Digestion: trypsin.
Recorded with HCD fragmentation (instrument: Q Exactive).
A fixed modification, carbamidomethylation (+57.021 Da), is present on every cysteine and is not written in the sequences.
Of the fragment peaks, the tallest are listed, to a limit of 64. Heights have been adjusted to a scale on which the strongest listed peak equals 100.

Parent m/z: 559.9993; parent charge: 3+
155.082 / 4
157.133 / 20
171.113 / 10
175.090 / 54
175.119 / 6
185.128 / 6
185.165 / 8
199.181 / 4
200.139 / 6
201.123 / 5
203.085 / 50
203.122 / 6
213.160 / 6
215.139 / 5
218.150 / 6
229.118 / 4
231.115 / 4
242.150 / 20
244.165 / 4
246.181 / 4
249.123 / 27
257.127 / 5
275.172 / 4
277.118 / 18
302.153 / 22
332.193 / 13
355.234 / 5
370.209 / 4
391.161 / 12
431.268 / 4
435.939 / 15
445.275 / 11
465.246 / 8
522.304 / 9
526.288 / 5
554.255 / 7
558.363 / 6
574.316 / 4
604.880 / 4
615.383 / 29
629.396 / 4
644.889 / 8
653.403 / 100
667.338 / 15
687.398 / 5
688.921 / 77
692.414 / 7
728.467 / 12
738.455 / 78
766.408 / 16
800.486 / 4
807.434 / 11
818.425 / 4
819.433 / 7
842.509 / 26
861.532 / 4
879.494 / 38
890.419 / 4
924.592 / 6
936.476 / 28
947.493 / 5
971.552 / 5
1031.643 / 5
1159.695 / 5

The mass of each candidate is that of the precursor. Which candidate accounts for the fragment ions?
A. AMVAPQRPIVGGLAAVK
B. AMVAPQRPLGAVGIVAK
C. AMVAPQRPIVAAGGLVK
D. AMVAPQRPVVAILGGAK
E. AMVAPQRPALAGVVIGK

Final answer: D, AMVAPQRPVVAILGGAK. Ion types: b and y; matched: 10 for A, 9 for B, 9 for C, 14 for D and 7 for E.

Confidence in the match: 0.99
Assignments: 218.15 is y2, 275.17 is y3, 332.19 is y4, 445.28 is y5, 558.36 is y6, 629.40 is y7, 728.47 is y8, 924.59 is y10, 604.88 is y12^2+, 653.40 is y13^2+, 688.92 is y14^2+, 738.46 is y15^2+, 203.09 is b2, 302.15 is b3, 200.14 is y2-18, 201.12 is y2-17, 644.89 is y13-17^2+, 175.09 is a2, 157.13 is internal AI-28, 171.11 is internal VA, 185.13 is internal AI, 203.12 is internal MV-28, 231.12 is internal MV, 355.23 is internal AILG